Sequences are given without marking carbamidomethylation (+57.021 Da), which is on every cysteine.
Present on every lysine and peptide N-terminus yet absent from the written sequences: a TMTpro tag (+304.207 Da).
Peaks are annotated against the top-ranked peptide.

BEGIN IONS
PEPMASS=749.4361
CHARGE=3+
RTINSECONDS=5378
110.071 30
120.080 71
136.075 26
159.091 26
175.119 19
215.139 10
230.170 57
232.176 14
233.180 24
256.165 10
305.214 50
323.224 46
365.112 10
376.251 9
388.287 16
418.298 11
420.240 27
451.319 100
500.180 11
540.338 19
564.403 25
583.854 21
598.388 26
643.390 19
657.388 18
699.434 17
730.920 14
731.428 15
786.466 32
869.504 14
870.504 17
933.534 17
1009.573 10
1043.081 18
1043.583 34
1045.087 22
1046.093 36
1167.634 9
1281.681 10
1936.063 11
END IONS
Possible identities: no reliable match

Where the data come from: The sample material stems from Homo sapiens. Digestion: trypsin. Instrument: Orbitrap Exploris 480; fragmentation: HCD.